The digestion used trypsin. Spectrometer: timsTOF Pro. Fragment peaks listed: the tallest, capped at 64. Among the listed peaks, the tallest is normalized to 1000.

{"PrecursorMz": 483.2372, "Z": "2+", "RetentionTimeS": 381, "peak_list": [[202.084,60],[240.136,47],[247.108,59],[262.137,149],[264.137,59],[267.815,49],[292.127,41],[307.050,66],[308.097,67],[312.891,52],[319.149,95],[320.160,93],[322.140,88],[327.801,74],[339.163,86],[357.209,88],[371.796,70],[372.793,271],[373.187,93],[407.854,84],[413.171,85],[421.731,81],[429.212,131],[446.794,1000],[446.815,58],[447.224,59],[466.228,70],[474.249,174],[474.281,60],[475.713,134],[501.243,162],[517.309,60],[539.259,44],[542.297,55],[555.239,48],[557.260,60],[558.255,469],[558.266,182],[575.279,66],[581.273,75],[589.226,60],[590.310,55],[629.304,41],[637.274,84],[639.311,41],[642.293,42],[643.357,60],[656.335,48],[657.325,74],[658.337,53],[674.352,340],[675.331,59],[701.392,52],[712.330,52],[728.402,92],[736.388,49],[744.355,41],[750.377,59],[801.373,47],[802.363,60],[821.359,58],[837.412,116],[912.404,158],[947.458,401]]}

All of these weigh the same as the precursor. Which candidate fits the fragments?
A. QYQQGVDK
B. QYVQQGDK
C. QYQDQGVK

Final answer: B, QYVQQGDK. b and y ions matched to peaks: 4 for A, 6 for B and 3 for C.

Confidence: confident
Matched peaks:
m/z 262.137: y2
m/z 264.137: a2
m/z 292.127: b2
m/z 373.187: b3-H2O
m/z 429.212: y4-H2O
m/z 447.224: y4
m/z 501.243: b4-H2O
m/z 557.260: y5-H2O
m/z 558.255: y5-NH3
m/z 575.279: y5
m/z 629.304: b5-H2O
m/z 656.335: y6-H2O
m/z 657.325: y6-NH3
m/z 674.352: y6
m/z 837.412: y7